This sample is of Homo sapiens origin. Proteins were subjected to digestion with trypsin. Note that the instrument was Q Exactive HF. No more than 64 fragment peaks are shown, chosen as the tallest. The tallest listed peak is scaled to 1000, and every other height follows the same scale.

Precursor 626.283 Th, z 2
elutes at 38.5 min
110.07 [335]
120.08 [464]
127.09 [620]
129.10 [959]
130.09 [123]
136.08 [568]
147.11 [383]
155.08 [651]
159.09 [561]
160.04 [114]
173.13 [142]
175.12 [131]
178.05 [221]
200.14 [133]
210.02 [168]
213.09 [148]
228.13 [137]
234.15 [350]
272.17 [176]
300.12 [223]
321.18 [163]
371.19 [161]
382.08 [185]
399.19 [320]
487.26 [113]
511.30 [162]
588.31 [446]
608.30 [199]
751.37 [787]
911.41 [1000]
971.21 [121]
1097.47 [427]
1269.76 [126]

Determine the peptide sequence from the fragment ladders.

The precursor at m/z 626.283 with charge 2+ has a neutral mass of 1250.551 Da.

Start at 19.018 (water plus a proton) and follow the y series from the C-terminus:
y1 175.12: +156.10 = R
y2 272.17: +97.05 = P
y4 487.26: +215.09 = perhaps N + T, or Q + S (order unknown)
y5 588.31: +101.05 = T
y6 751.37: +163.06 = Y
y7 911.41: +160.04 = C(+57.02)
y8 1097.47: +186.06 = W
Spacing between the final y ion and MH+: 154.09 = perhaps G + P (order unknown)

That gives <gap 154.09>WC[+57.0215]YT<gap 215.09>PR; these steps do not settle the rest.

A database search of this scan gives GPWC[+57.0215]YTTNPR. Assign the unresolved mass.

GP weighs 154.074, for the gap of 154.09.
TN weighs 215.091, for the gap of 215.09.
The peptide's calculated mass is 1250.550 Da.

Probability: 0.99
Ions assigned: 175.12 -> y1; 272.17 -> y2; 487.26 -> y4; 588.31 -> y5; 751.37 -> y6; 911.41 -> y7; 1097.47 -> y8; 155.08 -> b2; 127.09 -> a2; 136.08 -> immonium Y; 159.09 -> immonium W